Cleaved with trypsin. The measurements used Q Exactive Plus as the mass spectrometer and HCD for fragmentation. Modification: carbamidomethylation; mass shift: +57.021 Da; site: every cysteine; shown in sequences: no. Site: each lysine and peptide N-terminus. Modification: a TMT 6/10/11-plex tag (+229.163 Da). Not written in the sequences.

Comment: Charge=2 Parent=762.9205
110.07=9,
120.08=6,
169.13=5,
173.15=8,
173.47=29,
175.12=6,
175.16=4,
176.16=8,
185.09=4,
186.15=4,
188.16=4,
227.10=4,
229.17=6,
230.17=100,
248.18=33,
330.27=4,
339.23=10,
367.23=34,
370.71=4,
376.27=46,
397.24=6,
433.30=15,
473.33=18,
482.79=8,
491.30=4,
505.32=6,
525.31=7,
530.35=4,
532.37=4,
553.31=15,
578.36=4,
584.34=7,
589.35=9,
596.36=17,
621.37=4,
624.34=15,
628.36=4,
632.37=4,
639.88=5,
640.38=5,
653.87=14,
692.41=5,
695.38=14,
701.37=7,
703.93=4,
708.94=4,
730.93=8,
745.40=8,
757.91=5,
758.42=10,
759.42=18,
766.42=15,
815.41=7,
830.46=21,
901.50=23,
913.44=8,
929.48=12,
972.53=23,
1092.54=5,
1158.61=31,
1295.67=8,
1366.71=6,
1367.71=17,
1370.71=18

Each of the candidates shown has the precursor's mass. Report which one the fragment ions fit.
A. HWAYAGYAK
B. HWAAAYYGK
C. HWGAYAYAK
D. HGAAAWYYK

Option B.

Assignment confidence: 99%
Assigned peaks: 110.07: H immonium; 230.17: cleaved tag; 339.23: a1; 367.23: b1; 376.27: y1; 433.30: y2; 525.31: a2; 553.31: b2; 596.36: y3; 624.34: b3; 695.38: b4; 759.42: y4; 766.42: b5; 830.46: y5; 901.50: y6; 929.48: b6; 972.53: y7; 1092.54: b7; 1158.61: y8